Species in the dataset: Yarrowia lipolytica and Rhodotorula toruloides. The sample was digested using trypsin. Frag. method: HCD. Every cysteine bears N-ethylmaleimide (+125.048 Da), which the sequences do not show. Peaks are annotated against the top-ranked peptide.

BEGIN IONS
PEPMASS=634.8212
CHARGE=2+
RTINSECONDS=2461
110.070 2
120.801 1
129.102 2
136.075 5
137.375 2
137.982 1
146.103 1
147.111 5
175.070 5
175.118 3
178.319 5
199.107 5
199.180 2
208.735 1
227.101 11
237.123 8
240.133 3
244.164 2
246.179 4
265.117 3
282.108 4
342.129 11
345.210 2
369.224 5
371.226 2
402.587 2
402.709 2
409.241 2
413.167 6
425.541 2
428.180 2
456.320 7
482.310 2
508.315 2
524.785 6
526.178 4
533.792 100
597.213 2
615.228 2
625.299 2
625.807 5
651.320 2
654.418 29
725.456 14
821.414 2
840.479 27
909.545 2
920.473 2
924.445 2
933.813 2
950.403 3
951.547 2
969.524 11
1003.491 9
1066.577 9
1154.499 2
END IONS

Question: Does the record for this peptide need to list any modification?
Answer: None to report.

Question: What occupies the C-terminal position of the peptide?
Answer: That is lysine (K).

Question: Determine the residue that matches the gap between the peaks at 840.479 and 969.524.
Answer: The interval measures 129.045 and matches glutamate (E), residue mass 129.043.

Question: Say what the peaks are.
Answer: 147.111 -> y1, 246.179 -> y2, 456.320 -> y4, 654.418 -> y6, 725.456 -> y7, 840.479 -> y8, 969.524 -> y9, 1066.577 -> y10, 533.792 -> y10++, 615.228 -> b6, 129.102 -> y1-H2O, 524.785 -> y10-H2O++, 282.108 -> b3-H2O, 526.178 -> b5-H2O, 597.213 -> b6-H2O, 175.070 -> a2, 625.807 -> precursor-H2O++, 199.107 -> internal PT, 227.101 -> internal PE, 342.129 -> internal PED, 409.241 -> internal PTPI, 413.167 -> internal PEDA, 508.315 -> internal PTPIV

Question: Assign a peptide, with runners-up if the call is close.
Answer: DSPEDAPTPIVK (confidence 0.99)

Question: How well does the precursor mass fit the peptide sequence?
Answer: Since the calculated m/z is 634.8221, the error works out to -1.4 ppm.

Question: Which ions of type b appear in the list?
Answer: b6.

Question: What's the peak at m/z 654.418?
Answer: At m/z 654.418: y6, corresponding to the last 6 residues (PTPIVK), charge 1+.

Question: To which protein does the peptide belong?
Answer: Uncharacterized protein (AAT19DRAFT_9380, A0A2T0A222, Rhodotorula toruloides), residues 1050 to 1061.